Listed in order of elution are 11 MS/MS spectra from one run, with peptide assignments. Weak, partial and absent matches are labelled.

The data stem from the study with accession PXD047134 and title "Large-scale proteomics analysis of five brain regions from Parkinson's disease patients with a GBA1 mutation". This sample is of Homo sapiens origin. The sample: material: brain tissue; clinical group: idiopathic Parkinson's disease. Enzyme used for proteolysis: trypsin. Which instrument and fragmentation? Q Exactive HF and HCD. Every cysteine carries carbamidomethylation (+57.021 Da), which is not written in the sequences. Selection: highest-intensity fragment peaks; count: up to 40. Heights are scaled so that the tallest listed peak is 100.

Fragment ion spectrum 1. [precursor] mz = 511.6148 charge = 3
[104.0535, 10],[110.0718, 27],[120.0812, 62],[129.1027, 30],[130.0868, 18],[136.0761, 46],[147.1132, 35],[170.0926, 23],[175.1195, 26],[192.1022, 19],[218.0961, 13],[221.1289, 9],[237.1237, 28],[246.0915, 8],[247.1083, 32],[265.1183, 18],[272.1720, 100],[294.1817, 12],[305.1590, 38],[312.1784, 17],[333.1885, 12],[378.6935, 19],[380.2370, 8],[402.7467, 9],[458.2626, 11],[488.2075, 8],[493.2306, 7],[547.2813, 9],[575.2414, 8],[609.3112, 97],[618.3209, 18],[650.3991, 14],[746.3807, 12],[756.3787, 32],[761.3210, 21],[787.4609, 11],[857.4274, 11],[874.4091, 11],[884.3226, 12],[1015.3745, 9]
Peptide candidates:
* VPRPSLHQAVDTGR (confidence 0.90)
Elemental formula: C65H109N23O20 | Backbone bonds with an ion: 6 of 13 | Protein match: Protein EFR3 homolog B (EFR3B, Q9Y2G0) | Residues: 405-418 | Measured neutral mass: 1531.823 Da
Fragment assignments: 110.0718: H immonium | 175.1195: y1 | 333.1885: y3 | 458.2626: b8++ | 547.2813: y5 | 618.3209: y6 | 650.3991: b6 | 746.3807: y7 | 787.4609: b7

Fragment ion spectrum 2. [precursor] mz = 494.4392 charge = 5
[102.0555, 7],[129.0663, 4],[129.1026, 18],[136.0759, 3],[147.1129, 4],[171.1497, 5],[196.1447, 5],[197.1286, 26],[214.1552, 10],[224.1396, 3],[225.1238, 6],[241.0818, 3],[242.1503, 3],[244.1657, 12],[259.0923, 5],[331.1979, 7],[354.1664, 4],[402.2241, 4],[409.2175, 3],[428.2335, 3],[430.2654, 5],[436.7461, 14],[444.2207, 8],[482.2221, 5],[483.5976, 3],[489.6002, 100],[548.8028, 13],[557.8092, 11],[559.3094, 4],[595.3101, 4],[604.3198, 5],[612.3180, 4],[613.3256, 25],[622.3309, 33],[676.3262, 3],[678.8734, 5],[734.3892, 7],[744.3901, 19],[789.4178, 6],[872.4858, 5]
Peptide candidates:
* RSEALPEHTPYCEASNPRPEK (confidence 0.60)
* other (confidence 0.40)
Measured neutral mass: 2467.160 Da
Fragment assignments: 102.0555: E immonium | 129.1026: y1-H2O | 136.0759: Y immonium | 147.1129: y1 | 444.2207: b4

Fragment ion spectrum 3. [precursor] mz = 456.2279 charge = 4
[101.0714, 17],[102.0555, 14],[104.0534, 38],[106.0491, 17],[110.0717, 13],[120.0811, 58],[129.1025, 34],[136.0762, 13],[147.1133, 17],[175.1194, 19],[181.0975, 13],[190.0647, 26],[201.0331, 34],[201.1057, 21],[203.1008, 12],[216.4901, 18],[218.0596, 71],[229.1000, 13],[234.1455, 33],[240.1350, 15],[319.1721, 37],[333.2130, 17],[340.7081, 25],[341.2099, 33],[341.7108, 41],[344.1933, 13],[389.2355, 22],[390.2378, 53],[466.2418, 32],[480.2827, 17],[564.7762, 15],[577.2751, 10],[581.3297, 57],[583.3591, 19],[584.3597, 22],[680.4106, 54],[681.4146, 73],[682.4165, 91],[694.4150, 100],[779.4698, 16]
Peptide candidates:
* FKQDSNHTIGVEFGSR (confidence 0.90)
Elemental formula: C79H120N24O26 | Backbone bonds with an ion: 4 of 15 | Protein match: Ras-related protein Rab-4B (RAB4B, P61018) | Residues: 33-48 | Measured neutral mass: 1820.882 Da
Fragment assignments: 101.0714: Q immonium | 102.0555: E immonium | 110.0717: H immonium | 120.0811: F immonium | 175.1194: y1 | 319.1721: y3 | 466.2418: y4 | 564.7762: b10++ | 577.2751: y5-H2O
Apparently also in the isolation window: GCLTFVSK, 2+, precursor 456.24. Ions: 147.1133: y1 | 218.0596: b2 | 234.1455: y2 | 333.2130: y3 | 480.2827: y4 | 581.3297: y5 | 694.4150: y6

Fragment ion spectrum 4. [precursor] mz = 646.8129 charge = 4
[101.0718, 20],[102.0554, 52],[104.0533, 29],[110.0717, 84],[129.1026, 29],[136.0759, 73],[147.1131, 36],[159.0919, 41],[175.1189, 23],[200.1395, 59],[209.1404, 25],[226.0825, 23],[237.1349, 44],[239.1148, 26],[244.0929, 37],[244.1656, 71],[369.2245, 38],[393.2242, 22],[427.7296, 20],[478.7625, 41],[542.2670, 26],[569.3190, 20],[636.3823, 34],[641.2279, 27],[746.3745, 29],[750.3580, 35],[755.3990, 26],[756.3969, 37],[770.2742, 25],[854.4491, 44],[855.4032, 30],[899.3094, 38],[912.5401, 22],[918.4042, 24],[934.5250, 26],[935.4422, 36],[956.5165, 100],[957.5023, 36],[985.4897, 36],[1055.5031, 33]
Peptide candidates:
* HVCDEEEVEGHHTIYIGVHVPK (confidence 0.90)
Elemental formula: C113H170N32O36S | Backbone bonds with an ion: 9 of 21 | Protein match: Electrogenic sodium bicarbonate cotransporter 1 (SLC4A4, Q9Y6R1) | Residues: 16-37 | Measured neutral mass: 2583.222 Da
Fragment assignments: 102.0554: E immonium | 110.0717: H immonium | 129.1026: y1-H2O | 136.0759: Y immonium | 147.1131: y1 | 209.1404: a2 | 237.1349: b2 | 244.1656: y2 | 393.2242: internal-GVHV | 636.3823: y6 | 641.2279: b5 | 770.2742: b6 | 899.3094: b7 | 912.5401: y8 | 918.4042: b15++

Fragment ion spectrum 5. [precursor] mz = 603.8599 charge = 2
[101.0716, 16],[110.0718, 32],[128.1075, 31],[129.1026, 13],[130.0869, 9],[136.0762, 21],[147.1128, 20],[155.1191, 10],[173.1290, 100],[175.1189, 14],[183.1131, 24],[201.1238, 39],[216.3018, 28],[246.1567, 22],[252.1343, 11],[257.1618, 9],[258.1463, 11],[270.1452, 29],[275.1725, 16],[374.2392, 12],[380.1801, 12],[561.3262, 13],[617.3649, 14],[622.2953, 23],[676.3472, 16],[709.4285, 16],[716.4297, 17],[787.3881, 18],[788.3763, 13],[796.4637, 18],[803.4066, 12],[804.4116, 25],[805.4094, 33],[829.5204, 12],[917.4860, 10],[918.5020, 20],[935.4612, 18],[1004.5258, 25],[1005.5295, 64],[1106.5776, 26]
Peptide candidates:
* TPLVSPPGPLTK (confidence 0.90)
Elemental formula: C56H95N13O16 | Backbone bonds with an ion: 3 of 11 | Protein match: WAS/WASL-interacting protein family member 3 (WIPF3, A6NGB9) | Residues: 198-209 | Measured neutral mass: 1205.705 Da
Fragment assignments: 129.1026: y1-H2O | 130.0869: y1-NH3 | 147.1128: y1 | 709.4285: y7 | 796.4637: y8

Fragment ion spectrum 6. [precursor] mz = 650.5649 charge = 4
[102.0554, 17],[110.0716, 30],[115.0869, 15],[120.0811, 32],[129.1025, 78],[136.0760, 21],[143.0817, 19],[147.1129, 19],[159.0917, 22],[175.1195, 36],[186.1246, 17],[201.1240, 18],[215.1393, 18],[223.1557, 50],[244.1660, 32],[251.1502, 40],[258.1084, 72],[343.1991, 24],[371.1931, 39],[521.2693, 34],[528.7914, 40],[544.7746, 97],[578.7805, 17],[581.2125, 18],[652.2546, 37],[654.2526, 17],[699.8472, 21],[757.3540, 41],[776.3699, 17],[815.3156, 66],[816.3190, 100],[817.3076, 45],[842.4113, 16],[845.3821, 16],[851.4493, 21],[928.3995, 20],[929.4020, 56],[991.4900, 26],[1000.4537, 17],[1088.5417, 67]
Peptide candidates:
* EEITKDAEGLDEIDHAEMELRR (confidence 0.90)
Elemental formula: C107H175N31O42S | Backbone bonds with an ion: 6 of 21 | Protein match: Plasma membrane calcium-transporting ATPase 4 (ATP2B4, P23634) | Residues: 1067-1088 | Measured neutral mass: 2598.230 Da
Fragment assignments: 102.0554: a1 | 110.0716: H immonium | 175.1195: y1 | 521.2693: y8++ | 578.7805: y9++ | 699.8472: y11++ | 757.3540: y12++ | 842.4113: y14++

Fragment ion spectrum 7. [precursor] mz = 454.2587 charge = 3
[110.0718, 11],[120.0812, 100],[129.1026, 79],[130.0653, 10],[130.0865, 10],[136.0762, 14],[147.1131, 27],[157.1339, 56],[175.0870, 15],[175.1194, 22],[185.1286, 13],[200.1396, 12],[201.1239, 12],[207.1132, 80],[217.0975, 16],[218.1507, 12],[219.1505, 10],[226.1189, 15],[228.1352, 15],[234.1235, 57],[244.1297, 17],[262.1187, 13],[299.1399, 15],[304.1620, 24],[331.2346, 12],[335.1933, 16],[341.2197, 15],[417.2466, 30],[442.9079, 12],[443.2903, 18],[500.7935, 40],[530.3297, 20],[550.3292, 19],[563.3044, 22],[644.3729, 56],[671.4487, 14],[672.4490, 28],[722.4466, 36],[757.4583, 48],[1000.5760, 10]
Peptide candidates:
* NFVDKINLIER (confidence 0.99)
Elemental formula: C61H101N17O18 | Backbone bonds with an ion: 8 of 10 | Protein match: DmX-like protein 2 (DMXL2, Q8TDJ6) | Residues: 1872-1882 | Measured neutral mass: 1359.754 Da
Fragment assignments: 120.0812: F immonium | 175.1194: y1 | 200.1396: internal-IN-CO | 228.1352: internal-IN | 234.1235: a2 | 244.1297: internal-DK | 262.1187: b2 | 304.1620: y2 | 341.2197: internal-INL | 417.2466: y3 | 500.7935: y8++ | 530.3297: y4 | 550.3292: y9++ | 644.3729: y5 | 757.4583: y6 | 1000.5760: y8

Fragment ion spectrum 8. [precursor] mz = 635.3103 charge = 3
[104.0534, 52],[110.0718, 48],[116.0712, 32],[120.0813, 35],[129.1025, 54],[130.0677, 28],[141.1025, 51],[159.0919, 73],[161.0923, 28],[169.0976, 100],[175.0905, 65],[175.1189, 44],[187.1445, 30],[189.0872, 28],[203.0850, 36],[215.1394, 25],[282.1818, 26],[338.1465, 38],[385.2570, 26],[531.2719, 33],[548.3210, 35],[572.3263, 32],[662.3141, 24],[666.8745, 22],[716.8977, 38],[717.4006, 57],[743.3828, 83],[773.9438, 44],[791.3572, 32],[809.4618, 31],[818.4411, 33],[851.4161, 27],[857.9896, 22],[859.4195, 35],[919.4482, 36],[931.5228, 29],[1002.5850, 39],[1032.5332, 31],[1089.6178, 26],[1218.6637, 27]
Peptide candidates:
* MATDPENIIKEMPVCR (confidence 0.99)
Elemental formula: C79H134N22O26S3 | Backbone bonds with an ion: 8 of 15 | Protein match: Synaptophysin (SYP, P08247) | Residues: 169-184 | Measured neutral mass: 1902.909 Da
Fragment assignments: 104.0534: M immonium | 175.0905: a2 | 175.1189: y1 | 203.0850: b2 | 531.2719: y4 | 662.3141: y5 | 743.3828: y12++ | 791.3572: y6 | 851.4161: y14++ | 919.4482: y7 | 1032.5332: y8

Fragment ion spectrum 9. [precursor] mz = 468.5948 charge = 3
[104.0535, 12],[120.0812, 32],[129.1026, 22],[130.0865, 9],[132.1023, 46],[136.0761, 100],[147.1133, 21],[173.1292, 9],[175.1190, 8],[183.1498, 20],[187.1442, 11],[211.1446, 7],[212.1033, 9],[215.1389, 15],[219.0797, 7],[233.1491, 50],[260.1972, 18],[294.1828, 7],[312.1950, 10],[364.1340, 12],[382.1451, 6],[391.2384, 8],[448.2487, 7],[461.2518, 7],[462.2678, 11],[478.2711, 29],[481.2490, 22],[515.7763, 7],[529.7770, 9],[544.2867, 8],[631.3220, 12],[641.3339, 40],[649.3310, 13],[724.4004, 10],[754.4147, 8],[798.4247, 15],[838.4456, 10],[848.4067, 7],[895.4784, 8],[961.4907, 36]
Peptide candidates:
* LFISQVTPGGSAAR (confidence 0.60)
* other (confidence 0.40)
Measured neutral mass: 1402.763 Da
Fragment assignments: 120.0812: F immonium | 175.1190: y1 | 461.2518: y5 | 515.7763: y11++ | 798.4247: y9-NH3
Apparently also in the isolation window: KNFATSLYSMIK, 3+, precursor 468.25. Ions: 147.1133: y1 | 260.1972: y2 | 391.2384: y3 | 478.2711: y4 | 641.3339: y5 | 649.3310: b6 | 754.4147: y6

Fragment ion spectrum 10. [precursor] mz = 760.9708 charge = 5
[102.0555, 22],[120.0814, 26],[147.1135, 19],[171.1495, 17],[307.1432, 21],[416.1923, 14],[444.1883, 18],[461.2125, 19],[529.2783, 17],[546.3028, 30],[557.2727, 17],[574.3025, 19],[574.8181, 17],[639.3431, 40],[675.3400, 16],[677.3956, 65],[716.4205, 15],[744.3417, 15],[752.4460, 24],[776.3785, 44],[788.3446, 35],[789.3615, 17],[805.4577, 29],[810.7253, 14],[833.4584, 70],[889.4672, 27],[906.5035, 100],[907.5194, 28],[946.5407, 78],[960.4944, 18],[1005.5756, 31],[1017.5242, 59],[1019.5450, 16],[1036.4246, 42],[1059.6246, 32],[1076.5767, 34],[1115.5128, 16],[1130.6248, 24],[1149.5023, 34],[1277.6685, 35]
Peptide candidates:
* ISHSYAEIEQTITLDHSEGFSVLQEELCTAQHK (confidence 0.60)
* other (confidence 0.40)
Measured neutral mass: 3799.818 Da
Fragment assignments: 102.0555: E immonium | 120.0814: F immonium | 147.1135: y1 | 744.3417: y6 | 788.3446: b7 | 1115.5128: y9
Apparently also in the isolation window: FGANAILGVSLAVCK, 2+, precursor 760.42. Ions: 307.1432: y2 | 461.2125: b5 | 574.3025: b6 | 833.4584: y8 | 946.5407: y9 | 1059.6246: y10

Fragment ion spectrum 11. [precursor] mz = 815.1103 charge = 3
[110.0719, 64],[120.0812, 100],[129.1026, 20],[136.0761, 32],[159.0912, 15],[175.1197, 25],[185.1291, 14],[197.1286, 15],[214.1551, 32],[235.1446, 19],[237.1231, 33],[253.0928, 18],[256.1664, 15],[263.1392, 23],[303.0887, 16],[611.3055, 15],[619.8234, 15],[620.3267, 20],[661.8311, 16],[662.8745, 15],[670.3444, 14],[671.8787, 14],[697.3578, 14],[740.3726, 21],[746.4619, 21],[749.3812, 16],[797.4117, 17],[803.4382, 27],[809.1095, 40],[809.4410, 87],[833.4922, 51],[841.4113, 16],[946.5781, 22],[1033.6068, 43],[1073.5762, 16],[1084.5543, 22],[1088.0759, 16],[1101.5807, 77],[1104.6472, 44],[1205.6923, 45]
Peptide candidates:
* QLGAAERDFIHTASISFLTPLR (confidence 0.90)
Elemental formula: C110H175N31O32 | Backbone bonds with an ion: 9 of 21 | Protein match: Endophilin-B2 (SH3GLB2, Q9NR46) | Residues: 124-145 | Measured neutral mass: 2442.309 Da
Fragment assignments: 110.0719: H immonium | 120.0812: F immonium | 175.1197: y1 | 214.1551: a2 | 235.1446: y4-NH3++ | 611.3055: b11-NH3++ | 619.8234: b11++ | 620.3267: b11++ M+1 | 661.8311: b12-NH3++ | 662.8745: y12-H2O++ | 670.3444: b12++ | 671.8787: y12++ | 697.3578: b13-NH3++ | 740.3726: b14-H2O++ | 746.4619: y6 | 749.3812: b14++ | 797.4117: b15-NH3++ | 809.1095: precursor-H2O+++ | 809.4410: precursor-NH3+++ | 833.4922: y7 | 841.4113: b8 | 946.5781: y8 | 1033.6068: y9 | 1073.5762: a10 | 1084.5543: b10-NH3 | 1101.5807: b10 | 1104.6472: y10 | 1205.6923: y11